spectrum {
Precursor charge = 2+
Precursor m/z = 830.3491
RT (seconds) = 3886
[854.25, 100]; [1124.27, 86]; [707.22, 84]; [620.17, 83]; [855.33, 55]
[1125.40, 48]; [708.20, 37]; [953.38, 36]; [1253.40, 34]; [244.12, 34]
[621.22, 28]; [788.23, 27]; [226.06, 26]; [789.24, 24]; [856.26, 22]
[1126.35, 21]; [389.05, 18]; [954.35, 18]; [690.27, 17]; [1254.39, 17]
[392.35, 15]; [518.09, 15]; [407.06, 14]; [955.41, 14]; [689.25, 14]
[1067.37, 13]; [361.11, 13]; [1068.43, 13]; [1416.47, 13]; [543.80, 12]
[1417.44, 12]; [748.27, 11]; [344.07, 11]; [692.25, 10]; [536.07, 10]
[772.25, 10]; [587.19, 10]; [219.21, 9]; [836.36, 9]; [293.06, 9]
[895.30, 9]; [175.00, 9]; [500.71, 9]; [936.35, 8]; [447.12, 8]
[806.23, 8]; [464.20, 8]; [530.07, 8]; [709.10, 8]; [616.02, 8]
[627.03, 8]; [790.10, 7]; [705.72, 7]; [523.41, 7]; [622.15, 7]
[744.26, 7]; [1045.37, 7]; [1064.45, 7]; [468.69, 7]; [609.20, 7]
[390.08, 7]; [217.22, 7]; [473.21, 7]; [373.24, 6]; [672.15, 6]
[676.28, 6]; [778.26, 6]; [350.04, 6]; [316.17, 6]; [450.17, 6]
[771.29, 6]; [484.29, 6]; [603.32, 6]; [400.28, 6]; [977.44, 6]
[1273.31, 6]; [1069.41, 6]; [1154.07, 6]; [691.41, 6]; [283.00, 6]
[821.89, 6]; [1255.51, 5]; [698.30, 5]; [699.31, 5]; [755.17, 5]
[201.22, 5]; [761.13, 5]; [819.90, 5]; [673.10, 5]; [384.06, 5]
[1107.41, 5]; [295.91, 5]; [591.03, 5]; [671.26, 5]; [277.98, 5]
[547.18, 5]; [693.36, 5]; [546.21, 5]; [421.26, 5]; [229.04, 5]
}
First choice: ENYEGNVFSPMGC(+57.02)R
Probability: 99%
Modified residues: carbamidomethylation on C13 | Formula: C69H102N20O24S2 | Calculated mass: 1658.6817 Da | Mass error: +1.2 ppm | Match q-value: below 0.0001 | From protein: Anaerobic ribonucleoside-triphosphate reductase (nrdD, D6GQE0) | Residues the ladder does not order: E1-N2, F8-S9, P10-C13
What each peak is: 175.00 (y1) | 226.06 (b2-18) | 244.12 (b2) | 389.05 (b3-18) | 407.06 (b3) | 518.09 (b4-18) | 536.07 (b4) | 620.17 (y5) | 621.22 (y5+i) | 689.25 (y6-18 or b6-18) | 690.27 (y6-17 or b6-17) | 707.22 (y6 or b6) | 778.26 (a7) | 788.23 (b7-18) | 806.23 (b7) | 836.36 (y7-18) | 854.25 (y7) | 855.33 (y7+i) | 936.35 (y8-17 or b8-17) | 953.38 (y8) | 954.35 (y8+i) | 1067.37 (y9) | 1107.41 (y10-17) | 1124.27 (y10) | 1125.40 (y10+i) | 1253.40 (y11) | 1254.39 (y11+i) | 1416.47 (y12) | 1417.44 (y12+i)

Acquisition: In terms of species, the sample is from Filifactor alocis. The study compares the whole proteomes of a Filifactor alocis reference strain and nine clinical oral isolates by label-free quantification, in triplicate cultures per strain. Strains carrying the RTX toxin gene ftxA are compared with strains lacking it. Proteolysis: trypsin. Spectra were acquired by HCD fragmentation; the instrument was Orbitrap Fusion. Expect fragment mass errors of up to 0.5 m/z.